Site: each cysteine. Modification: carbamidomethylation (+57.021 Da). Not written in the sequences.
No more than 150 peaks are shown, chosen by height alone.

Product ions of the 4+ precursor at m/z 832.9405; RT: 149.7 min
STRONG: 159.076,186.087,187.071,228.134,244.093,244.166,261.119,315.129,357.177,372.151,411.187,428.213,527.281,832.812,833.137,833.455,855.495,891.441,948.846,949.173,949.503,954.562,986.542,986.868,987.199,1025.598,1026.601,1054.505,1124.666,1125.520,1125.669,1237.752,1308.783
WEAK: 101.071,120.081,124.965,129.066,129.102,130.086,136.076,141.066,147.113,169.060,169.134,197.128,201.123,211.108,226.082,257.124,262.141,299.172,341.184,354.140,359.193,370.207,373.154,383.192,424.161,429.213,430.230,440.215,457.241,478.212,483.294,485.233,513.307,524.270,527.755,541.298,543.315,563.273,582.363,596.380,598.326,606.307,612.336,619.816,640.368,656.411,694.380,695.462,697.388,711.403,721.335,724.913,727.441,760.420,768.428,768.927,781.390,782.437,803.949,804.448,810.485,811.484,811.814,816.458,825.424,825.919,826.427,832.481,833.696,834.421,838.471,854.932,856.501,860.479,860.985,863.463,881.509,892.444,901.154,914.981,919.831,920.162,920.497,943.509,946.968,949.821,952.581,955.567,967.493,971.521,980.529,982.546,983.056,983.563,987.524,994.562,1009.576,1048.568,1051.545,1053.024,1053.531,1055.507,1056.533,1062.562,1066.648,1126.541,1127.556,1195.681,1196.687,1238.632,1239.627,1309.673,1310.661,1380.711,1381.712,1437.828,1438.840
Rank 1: DAGQISGLNVLRVINEPTAAALAYGLDKSEDK
Confidence: confident
Elemental formula: C144H238N40O50; Monoisotopic mass: 3327.7310 Da; Error: +0.6 ppm; Share of listed intensity explained: 38%; Backbone bonds with an ion: 18 of 31; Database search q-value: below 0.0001; Source protein: Stress-70 protein, mitochondrial (HSPA9, P38646); Residues: 207-238; Neutral mass: 3327.733 Da; Residues whose order the peaks leave open: D1-A2, G7-I14, N15-E16, P17-A19, G25-L26, S29-E30
Ion assignments:
  101.071 immonium Q
  129.102 y(1)-18
  130.086 y(1)-17
  136.076 immonium Y
  147.113 y(1)
  159.076 a(2)
  169.060 b(2)-18
  187.071 b(2)
  226.082 b(3)-18
  244.093 b(3)
  257.124 int AGQ
  262.141 y(2)
  299.172 int GQI
  341.184 int PTAA
  354.140 b(4)-18
  357.177 int INE
  370.207 int AGQI
  372.151 b(4)
  373.154 b(4) iso1
  457.241 a(5)
  478.212 y(4)
  485.233 b(5)
  527.755 y(9)^2+
  563.273 y(10)^2+
  606.307 y(5)
  619.816 y(11)^2+
  721.335 y(6)
  825.424 y(16)^2+
  825.919 y(16)^2+ iso1
  826.427 y(16)^2+ iso2
  891.441 y(8)
  892.444 y(8) iso1
  919.831 y(26)^3+
  920.162 y(26)^3+ iso1
  920.497 y(26)^3+ iso2
  946.968 y(18)^2+
  948.846 y(27)^3+
  949.173 y(27)^3+ iso1
  949.503 y(27)^3+ iso2
  986.542 y(28)^3+
  986.868 y(28)^3+ iso1
  987.199 y(28)^3+ iso2
  1051.545 b(11)-17
  1054.505 y(9)
  1055.507 y(9) iso1
  1238.632 y(11)
  1239.627 y(11) iso1
  1309.673 y(12)
  1380.711 y(13)
  1381.712 y(13) iso1

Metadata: Taxonomy: Homo sapiens. Sample conditions: material: brain; extract: sarkosyl-insoluble fraction; clinical group: Parkinson's disease; method: label-free LC-MS/MS, Q Exactive Plus. Digestion: trypsin. Fragmentation method: HCD.